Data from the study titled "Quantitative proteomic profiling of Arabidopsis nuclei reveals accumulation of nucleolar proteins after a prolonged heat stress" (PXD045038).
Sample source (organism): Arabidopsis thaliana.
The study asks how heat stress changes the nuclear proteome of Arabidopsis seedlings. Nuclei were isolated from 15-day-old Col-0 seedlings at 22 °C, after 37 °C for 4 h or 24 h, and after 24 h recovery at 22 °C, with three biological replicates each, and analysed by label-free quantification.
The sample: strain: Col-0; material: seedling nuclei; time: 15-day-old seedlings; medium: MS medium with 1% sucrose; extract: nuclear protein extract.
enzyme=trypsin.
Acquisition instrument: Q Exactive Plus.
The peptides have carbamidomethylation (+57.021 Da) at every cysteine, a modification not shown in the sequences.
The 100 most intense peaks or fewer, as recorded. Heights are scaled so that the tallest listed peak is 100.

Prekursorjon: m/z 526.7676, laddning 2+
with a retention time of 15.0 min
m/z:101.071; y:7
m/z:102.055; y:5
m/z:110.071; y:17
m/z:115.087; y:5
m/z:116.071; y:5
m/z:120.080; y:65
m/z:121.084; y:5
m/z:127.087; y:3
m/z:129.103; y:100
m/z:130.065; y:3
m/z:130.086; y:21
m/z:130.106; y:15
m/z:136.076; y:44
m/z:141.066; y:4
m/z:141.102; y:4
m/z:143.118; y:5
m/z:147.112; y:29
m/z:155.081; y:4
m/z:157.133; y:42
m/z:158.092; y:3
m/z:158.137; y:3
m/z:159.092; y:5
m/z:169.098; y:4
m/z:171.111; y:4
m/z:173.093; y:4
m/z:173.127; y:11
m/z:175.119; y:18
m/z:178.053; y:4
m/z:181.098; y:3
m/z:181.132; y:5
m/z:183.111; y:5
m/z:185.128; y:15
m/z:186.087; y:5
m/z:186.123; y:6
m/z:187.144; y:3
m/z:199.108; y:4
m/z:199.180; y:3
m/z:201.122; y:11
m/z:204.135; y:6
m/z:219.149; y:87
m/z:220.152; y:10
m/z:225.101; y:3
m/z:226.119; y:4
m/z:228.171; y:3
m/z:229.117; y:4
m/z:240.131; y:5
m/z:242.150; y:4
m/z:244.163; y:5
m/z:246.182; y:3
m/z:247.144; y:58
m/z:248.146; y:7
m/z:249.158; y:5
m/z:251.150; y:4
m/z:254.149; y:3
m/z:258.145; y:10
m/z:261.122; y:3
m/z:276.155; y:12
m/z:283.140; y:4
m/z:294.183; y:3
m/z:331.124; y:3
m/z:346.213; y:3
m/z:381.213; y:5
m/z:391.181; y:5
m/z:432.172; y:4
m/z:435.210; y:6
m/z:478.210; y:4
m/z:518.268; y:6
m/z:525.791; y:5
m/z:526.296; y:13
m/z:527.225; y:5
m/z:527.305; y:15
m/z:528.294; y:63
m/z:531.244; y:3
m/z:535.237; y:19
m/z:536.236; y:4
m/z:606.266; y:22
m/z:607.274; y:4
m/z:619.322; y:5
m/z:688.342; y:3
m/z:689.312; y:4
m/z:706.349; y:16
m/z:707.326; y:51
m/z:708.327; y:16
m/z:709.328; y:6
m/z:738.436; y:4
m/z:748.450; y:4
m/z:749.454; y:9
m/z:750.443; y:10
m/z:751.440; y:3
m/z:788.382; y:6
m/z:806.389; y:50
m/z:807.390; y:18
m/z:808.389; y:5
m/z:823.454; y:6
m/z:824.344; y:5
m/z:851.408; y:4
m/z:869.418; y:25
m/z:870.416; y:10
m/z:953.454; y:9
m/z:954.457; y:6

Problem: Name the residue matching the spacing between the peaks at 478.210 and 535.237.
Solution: The residue mass of glycine (G) is 57.021, which matches the gap of 57.027.

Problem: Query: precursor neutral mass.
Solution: M = (m/z − 1.00728) × 2 = 1051.521 Da.

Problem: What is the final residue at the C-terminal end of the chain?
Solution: That is lysine (K).

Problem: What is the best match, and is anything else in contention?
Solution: VFVTAGSDEK
Match probability: 99%

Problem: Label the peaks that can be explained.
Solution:
102.055,imm(E)
120.080,imm(F)
121.084,imm(F)+i
129.103,y1-H2O
130.086,y1-NH3
130.106,y1-H2O+i
147.112,y1
155.081,int TA-H2O
173.093,int TA
173.127,int VT-CO
183.111,int VT-H2O
201.122,int VT
219.149,a2
220.152,a2+i
247.144,b2
248.146,b2+i
258.145,y2-H2O
276.155,y2
331.124,int AGSD
346.213,b3
391.181,y3
478.210,y4
535.237,y5
536.236,y5+i
606.266,y6
607.274,y6+i
689.312,y7-H2O
707.326,y7
708.327,y7+i
709.328,y7+2i
788.382,y8-H2O
806.389,y8
807.390,y8+i
808.389,y8+2i
953.454,y9
954.457,y9+i

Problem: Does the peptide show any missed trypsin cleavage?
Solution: None present.